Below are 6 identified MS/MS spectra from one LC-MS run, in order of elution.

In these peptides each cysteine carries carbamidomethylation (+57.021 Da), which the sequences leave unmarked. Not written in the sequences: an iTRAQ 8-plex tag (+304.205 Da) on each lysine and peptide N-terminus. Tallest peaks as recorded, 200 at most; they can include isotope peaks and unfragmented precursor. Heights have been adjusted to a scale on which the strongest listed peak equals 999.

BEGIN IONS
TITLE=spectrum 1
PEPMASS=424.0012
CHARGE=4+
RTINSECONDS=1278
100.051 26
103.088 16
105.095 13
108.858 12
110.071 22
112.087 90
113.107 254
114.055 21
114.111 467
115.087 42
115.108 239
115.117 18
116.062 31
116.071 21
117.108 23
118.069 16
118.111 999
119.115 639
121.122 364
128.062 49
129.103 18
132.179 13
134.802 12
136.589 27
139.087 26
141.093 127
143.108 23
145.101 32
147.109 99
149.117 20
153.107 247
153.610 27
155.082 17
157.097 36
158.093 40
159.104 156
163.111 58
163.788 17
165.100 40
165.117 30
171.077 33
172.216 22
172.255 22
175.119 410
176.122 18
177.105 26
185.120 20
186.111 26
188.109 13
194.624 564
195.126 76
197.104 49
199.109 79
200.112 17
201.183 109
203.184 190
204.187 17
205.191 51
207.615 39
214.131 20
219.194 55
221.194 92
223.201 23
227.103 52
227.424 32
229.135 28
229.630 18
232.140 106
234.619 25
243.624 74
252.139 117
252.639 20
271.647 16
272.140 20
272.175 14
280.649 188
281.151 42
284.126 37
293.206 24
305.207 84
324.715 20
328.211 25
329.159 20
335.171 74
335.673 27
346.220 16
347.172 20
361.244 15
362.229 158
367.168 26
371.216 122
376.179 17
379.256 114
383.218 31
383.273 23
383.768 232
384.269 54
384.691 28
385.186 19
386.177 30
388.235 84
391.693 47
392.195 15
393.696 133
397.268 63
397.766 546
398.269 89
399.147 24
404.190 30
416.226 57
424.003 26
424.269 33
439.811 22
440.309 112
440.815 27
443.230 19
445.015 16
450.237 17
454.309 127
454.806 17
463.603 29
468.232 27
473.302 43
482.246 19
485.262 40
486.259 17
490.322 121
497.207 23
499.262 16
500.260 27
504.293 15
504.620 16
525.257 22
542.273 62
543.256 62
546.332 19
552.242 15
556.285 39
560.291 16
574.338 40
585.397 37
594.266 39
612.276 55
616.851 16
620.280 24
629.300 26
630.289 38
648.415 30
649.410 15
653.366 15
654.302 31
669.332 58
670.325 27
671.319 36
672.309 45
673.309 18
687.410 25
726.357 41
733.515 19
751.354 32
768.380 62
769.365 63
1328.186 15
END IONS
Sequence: GKLPEGDGRR, 0.99
From protein: Laminin subunit alpha 1 (A0A8C2SC69); Neutral mass: 1691.976 Da
Fragment matches: 112.087 immonium R-NH3; 113.107 tag reporter; 114.111 tag reporter; 115.108 tag reporter; 115.117 tag reporter; 117.108 tag reporter; 118.111 tag reporter; 119.115 tag reporter; 121.122 tag reporter; 158.093 y1-NH3; 175.119 y1; 176.122 y1 isotope; 186.111 y3-NH3^2+; 194.624 y3^2+; 195.126 y3^2+ isotope; 199.109 int(PE-CO); 200.112 int(PE-CO) isotope; 214.131 int(GR); 227.103 int(PE); 243.624 y4-NH3^2+; 252.139 y4^2+; 252.639 y4^2+ isotope; 271.647 y5-H2O^2+; 272.140 y5-NH3^2+; 280.649 y5^2+; 281.151 y5^2+ isotope; 284.126 int(PEG); 329.159 int(DGR); 362.229 b1; 371.216 y3-NH3; 384.691 y7-H2O^2+; 385.186 y7-NH3^2+; 386.177 int(GDGR); 388.235 y3; 393.696 y7^2+; 397.766 b2^2+; 398.269 b2^2+ isotope; 424.003 prec^4+; 450.237 y8^2+; 454.309 b3^2+; 454.806 b3^2+ isotope; 485.262 y4-H2O; 542.273 y5-H2O; 543.256 y5-NH3; 560.291 y5; 612.276 int(PEGDGR); 671.319 y6-H2O; 672.309 y6-NH3; 673.309 y6-NH3 isotope; 768.380 y7-H2O; 769.365 y7-NH3

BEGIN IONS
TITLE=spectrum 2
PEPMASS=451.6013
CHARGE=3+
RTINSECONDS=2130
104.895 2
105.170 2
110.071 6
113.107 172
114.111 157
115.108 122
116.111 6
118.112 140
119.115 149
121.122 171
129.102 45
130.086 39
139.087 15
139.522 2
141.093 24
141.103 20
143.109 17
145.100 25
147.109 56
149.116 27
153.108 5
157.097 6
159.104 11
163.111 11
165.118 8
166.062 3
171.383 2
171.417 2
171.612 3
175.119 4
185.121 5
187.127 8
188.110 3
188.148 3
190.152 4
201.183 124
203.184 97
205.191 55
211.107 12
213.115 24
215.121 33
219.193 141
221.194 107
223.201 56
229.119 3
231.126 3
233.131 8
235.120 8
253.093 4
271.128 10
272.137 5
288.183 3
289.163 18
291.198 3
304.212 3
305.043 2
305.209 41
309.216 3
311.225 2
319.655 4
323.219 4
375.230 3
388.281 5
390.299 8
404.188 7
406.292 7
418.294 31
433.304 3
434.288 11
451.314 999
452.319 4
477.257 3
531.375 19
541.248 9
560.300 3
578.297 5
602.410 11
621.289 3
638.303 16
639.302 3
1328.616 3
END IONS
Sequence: IIALPHDNR, 0.90
Neutral mass: 1351.782 Da
Fragment matches: 110.071 immonium H; 113.107 tag reporter; 114.111 tag reporter; 115.108 tag reporter; 116.111 tag reporter; 118.112 tag reporter; 119.115 tag reporter; 121.122 tag reporter; 175.119 y1; 271.128 y4^2+; 272.137 y2-NH3; 289.163 y2; 319.655 y5^2+; 390.299 a1; 404.188 y3; 418.294 b1; 531.375 b2; 541.248 y4; 602.410 b3; 638.303 y5; 639.302 y5 isotope

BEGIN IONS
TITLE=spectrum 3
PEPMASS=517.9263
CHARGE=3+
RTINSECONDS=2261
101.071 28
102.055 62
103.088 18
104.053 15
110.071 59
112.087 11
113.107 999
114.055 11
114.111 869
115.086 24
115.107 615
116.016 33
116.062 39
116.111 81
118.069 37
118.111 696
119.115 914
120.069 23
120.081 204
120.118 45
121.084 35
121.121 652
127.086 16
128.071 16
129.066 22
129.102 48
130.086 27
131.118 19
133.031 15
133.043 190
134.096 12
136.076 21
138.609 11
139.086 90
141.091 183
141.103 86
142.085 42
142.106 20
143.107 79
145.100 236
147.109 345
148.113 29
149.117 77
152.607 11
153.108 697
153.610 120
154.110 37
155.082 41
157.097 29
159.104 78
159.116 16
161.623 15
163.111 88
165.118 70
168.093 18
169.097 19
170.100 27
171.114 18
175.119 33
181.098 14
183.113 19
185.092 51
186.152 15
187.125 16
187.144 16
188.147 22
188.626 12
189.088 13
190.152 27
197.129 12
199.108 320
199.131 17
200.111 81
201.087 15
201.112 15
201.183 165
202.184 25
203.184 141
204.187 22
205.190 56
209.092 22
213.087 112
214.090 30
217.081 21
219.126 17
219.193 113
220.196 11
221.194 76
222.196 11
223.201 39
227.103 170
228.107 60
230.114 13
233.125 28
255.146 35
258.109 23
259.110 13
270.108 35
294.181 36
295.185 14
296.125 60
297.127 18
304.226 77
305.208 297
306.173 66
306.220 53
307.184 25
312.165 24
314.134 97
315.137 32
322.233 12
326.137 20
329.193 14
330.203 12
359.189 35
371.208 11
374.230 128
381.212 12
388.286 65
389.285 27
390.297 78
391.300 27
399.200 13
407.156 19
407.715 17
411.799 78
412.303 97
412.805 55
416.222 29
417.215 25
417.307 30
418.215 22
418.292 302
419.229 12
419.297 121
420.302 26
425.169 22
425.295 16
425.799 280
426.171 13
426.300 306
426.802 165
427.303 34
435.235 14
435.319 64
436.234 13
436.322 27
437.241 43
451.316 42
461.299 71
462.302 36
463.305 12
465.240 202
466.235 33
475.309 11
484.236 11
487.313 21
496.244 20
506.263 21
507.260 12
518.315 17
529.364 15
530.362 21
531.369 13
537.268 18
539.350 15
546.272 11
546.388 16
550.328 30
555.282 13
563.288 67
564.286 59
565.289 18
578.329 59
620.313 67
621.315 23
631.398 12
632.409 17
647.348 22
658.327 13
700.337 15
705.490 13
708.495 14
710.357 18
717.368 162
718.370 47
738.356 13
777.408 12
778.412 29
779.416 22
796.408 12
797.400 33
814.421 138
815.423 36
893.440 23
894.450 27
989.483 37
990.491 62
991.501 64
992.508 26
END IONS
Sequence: CLCPPGFSGPR, 0.90
Neutral mass: 1550.757 Da
Fragment matches: 112.087 immonium R-NH3; 113.107 tag reporter; 114.111 tag reporter; 115.107 tag reporter; 116.111 tag reporter; 118.111 tag reporter; 119.115 tag reporter; 120.118 tag reporter; 121.121 tag reporter; 133.043 immonium C(cam); 175.119 y1; 255.146 y2-NH3; 312.165 y3-NH3; 329.193 y3; 359.189 y7^2+; 399.200 y4-NH3; 407.715 y8^2+; 416.222 y4; 437.241 a1; 465.240 b1; 546.272 y5-NH3; 550.328 a2; 563.288 y5; 578.329 b2; 620.313 y6; 621.315 y6 isotope; 700.337 y7-NH3; 710.357 a3; 717.368 y7; 718.370 y7 isotope; 738.356 b3; 796.408 y8-H2O; 797.400 y8-NH3; 814.421 y8; 815.423 y8 isotope; 989.483 b6

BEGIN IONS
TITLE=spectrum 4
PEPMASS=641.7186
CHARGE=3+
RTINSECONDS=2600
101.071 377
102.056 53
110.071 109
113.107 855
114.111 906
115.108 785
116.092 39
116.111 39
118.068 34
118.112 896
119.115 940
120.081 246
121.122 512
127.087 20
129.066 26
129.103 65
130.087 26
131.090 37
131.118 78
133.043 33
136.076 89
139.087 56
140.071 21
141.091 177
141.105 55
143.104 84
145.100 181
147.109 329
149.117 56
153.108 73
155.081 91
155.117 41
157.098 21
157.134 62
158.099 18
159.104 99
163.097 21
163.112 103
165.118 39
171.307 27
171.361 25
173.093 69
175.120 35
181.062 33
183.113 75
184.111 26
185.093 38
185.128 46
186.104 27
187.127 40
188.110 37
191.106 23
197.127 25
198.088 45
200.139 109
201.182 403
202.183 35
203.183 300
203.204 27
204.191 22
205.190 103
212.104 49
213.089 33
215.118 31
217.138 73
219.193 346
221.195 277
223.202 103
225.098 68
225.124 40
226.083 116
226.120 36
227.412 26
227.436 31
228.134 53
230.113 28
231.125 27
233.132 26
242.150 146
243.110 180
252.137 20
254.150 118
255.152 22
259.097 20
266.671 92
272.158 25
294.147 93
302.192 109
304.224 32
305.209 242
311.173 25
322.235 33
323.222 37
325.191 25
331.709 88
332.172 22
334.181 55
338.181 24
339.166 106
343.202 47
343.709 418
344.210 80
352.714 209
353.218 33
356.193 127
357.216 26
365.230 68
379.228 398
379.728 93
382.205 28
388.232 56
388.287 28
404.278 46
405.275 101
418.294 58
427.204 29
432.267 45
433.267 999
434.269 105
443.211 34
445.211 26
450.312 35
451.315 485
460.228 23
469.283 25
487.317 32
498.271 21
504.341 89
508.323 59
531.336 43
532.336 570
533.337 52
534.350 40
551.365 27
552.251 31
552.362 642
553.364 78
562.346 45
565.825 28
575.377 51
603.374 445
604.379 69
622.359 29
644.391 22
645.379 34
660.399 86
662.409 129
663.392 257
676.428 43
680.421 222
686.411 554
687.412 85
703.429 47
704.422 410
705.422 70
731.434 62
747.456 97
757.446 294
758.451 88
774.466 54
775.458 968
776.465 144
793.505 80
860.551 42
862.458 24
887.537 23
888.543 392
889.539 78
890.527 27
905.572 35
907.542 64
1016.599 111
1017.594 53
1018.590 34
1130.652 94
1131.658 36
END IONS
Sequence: QVATALQNLQTK, 0.99
Neutral mass: 1922.134 Da
Fragment matches: 101.071 immonium Q; 113.107 tag reporter; 114.111 tag reporter; 115.108 tag reporter; 116.111 tag reporter; 118.112 tag reporter; 119.115 tag reporter; 121.122 tag reporter; 155.081 int(AT-H2O); 157.134 int(AL-CO); 173.093 int(AT); 185.128 int(AL); 200.139 int(NL-CO); 212.104 int(QT-H2O); 228.134 int(NL); 230.113 int(QT); 242.150 int(LQ); 254.150 int(VAT-H2O); 255.152 int(VAT-H2O) isotope; 272.158 int(VAT); 305.209 cleaved tag; 331.709 y3-H2O^2+; 356.193 int(LQN); 405.275 a1; 433.267 b1; 434.269 b1 isotope; 451.315 y1; 504.341 a2; 532.336 b2; 533.337 b2 isotope; 534.350 y2-H2O; 552.362 y2; 553.364 y2 isotope; 575.377 a3; 603.374 b3; 604.379 b3 isotope; 662.409 y3-H2O; 663.392 y3-NH3; 676.428 a4; 680.421 y3; 686.411 b4-H2O; 687.412 b4-H2O isotope; 704.422 b4; 705.422 b4 isotope; 757.446 b5-H2O; 758.451 b5-H2O isotope; 775.458 b5; 776.465 b5 isotope; 793.505 y4; 860.551 a6; 888.543 b6; 889.539 b6 isotope; 890.527 y5-NH3; 907.542 y5; 1016.599 b7; 1017.594 b7 isotope; 1018.590 b7 2nd isotope; 1130.652 b8; 1131.658 b8 isotope

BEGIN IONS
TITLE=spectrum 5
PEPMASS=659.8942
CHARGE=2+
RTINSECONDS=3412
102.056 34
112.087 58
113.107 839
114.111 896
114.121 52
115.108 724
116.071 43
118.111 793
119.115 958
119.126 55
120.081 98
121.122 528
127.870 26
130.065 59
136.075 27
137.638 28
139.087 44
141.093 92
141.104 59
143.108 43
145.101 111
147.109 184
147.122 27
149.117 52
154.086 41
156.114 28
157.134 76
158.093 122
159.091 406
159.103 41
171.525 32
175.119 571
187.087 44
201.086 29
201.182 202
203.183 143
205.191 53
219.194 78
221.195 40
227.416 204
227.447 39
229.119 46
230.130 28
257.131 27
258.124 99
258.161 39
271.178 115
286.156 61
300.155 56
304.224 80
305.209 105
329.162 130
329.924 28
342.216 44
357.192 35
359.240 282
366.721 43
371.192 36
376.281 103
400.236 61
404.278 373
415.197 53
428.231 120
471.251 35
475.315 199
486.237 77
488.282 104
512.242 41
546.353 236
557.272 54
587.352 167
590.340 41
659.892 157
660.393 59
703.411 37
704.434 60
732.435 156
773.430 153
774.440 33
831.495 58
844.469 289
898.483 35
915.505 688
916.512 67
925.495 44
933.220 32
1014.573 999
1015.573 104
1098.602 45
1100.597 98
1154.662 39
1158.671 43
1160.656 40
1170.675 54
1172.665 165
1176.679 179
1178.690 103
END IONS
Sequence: VAAWVEALR, 0.99
From protein: CDKN2A interacting protein (CDKN2AIP, A0A452FHG4); Neutral mass: 1317.774 Da
Fragment matches: 102.056 immonium E; 112.087 immonium R-NH3; 113.107 tag reporter; 114.111 tag reporter; 114.121 tag reporter; 115.108 tag reporter; 118.111 tag reporter; 119.115 tag reporter; 121.122 tag reporter; 158.093 y1-NH3; 159.091 immonium W; 175.119 y1; 201.086 int(EA); 229.119 int(VE); 230.130 int(AW-CO); 258.124 int(AW); 258.161 int(WV-CO); 271.178 y2-NH3; 286.156 int(WV); 300.155 int(VEA); 329.162 int(AAW); 342.216 y3-NH3; 357.192 int(AWV); 359.240 y3; 404.278 b1; 415.197 int(WVE); 428.231 int(AAWV); 471.251 y4-NH3; 475.315 b2; 486.237 int(AWVE); 488.282 y4; 546.353 b3; 587.352 y5; 659.892 prec^2+; 660.393 prec^2+ isotope; 732.435 b4; 773.430 y6; 774.440 y6 isotope; 831.495 b5; 844.469 y7; 898.483 y8-NH3; 915.505 y8; 916.512 y8 isotope

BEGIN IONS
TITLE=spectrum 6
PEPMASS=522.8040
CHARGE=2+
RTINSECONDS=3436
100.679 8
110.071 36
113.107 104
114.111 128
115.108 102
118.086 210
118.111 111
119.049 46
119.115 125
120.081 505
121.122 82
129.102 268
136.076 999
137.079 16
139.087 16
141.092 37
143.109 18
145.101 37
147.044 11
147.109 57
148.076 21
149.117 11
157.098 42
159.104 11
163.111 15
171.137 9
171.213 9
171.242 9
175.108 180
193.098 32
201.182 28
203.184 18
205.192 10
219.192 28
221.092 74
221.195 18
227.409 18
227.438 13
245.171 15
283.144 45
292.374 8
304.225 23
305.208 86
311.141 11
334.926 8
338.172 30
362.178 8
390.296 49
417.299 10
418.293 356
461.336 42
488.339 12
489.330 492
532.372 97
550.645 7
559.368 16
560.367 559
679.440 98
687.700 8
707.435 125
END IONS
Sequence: LAAFYGV, 0.95
Neutral mass: 1043.593 Da
Fragment matches: 113.107 tag reporter; 114.111 tag reporter; 115.108 tag reporter; 118.111 tag reporter; 119.115 tag reporter; 121.122 tag reporter; 136.076 immonium Y; 137.079 immonium Y isotope; 157.098 y2-H2O; 175.108 y2; 221.092 int(YG); 305.208 cleaved tag; 338.172 y3; 390.296 a1; 418.293 b1; 461.336 a2; 489.330 b2; 532.372 a3; 560.367 b3; 679.440 a4; 707.435 b4

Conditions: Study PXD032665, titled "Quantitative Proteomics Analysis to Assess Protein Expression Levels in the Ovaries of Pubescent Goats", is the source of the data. Species of origin: Capra hircus. Sample details: strain: Anhui white goat; material: ovary; itraq mix: prepubertal and pubertal ovaries. Proteins were cut into peptides with trypsin. Which instrument? Q Exactive HF.